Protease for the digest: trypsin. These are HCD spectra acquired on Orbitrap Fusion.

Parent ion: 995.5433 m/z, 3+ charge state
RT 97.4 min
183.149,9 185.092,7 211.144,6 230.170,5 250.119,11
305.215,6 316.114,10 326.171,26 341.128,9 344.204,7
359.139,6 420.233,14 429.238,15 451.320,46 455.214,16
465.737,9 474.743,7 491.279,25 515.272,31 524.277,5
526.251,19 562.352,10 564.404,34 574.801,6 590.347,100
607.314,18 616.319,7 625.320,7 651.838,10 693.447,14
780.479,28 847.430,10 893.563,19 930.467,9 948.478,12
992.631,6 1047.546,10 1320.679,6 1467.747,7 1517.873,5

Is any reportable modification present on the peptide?
Yes. To report: a TMTpro tag on the N-terminus, carbamidomethylation on C5 and a TMTpro tag on K22.

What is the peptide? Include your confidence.
(+304.21)-GEVPC(+57.02)TVTTAFPLDEAVLSELK(+304.21) [almost certain, 99%]

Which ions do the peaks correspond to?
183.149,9[internal PL-CO] 185.092,7[none] 211.144,6[internal PL] 230.170,5[none] 250.119,11[none]
305.215,6[whole tag] 316.114,10[internal DEA] 326.171,26[internal EVP] 341.128,9[internal PC(+57.02)T-H2O] 344.204,7[none]
359.139,6[internal PC(+57.02)T] 420.233,14[none] 429.238,15[none] 451.320,46[y1] 455.214,16[internal PLDE]
465.737,9[none] 474.743,7[none] 491.279,25[b2] 515.272,31[none] 524.277,5[none]
526.251,19[internal PLDEA] 562.352,10[a3] 564.404,34[y2] 574.801,6[none] 590.347,100[b3]
607.314,18[none] 616.319,7[none] 625.320,7[internal PLDEAV] 651.838,10[none] 693.447,14[y3]
780.479,28[y4] 847.430,10[b5] 893.563,19[y5] 930.467,9[b6-H2O] 948.478,12[b6]
992.631,6[y6] 1047.546,10[b7] 1320.679,6[b10] 1467.747,7[b11] 1517.873,5[y11]

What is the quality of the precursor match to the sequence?
Error in ppm: +0.3 (calculated m/z 995.5431).